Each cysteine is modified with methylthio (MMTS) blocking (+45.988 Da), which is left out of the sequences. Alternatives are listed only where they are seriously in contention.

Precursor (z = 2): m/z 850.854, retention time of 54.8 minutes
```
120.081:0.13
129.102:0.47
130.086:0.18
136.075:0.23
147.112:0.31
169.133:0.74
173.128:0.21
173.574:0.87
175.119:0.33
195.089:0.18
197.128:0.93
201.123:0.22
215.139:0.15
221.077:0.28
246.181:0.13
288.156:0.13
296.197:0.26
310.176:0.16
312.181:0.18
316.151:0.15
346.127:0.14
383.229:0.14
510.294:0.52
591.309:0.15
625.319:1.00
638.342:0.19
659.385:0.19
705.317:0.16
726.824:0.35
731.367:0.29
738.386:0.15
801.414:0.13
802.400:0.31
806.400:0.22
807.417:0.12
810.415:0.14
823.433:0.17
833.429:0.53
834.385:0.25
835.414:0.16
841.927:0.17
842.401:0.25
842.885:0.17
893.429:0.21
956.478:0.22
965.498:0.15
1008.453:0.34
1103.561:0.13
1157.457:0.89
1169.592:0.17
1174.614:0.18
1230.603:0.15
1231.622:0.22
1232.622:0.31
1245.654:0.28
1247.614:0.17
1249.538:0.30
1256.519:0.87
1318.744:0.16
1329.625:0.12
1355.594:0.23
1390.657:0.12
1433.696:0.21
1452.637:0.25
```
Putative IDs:
1. CVPVVCDSSQESEVK (confidence 99%)
Modifications: only the fixed ones
Intensity explained: 31%
Bonds covered: 10 of 14
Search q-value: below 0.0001
Protein match: Dehydrogenase/reductase SDR family member 1 (Dhrs1, Q99L04)
Residues: 58-72
Neutral mass: 1699.693 Da
Assignments:
- 147.11: y_1+ +K
- 246.18: y_2+ +V
- 591.31: y_5+ +ESE
- 806.40: y_7+ +SQ
- 893.43: y_8+ +S
- 1008.45: y_9+ +D
- 1157.46: y_10+ +C
- 1256.52: y_11+ +V
- 1355.59: y_12+ +V
- 1452.64: y_13+ +P
- 726.82: y_13++
- 346.13: b_3+ +CVP
- 129.10: y_1-H2O+
- 130.09: y_1-NH3+
- 221.08: a_2+
- 296.20: internal VPV
- 316.15: internal SEV

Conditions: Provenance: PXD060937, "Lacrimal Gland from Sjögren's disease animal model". The biological source of the sample is Mus musculus. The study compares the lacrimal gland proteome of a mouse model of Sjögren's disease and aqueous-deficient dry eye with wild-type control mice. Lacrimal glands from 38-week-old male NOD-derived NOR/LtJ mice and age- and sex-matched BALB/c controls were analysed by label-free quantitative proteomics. The sample: material: lacrimal gland; strain: NOR/LtJ (NOD-derived); health: Sjögren's disease model (dry eye); time: 38 weeks of age; extract: urea lysate, S-Trap tryptic digest. The peptides come from proteins digested with trypsin. Fragmentation was carried out by HCD, with Orbitrap Fusion ETD as the instrument.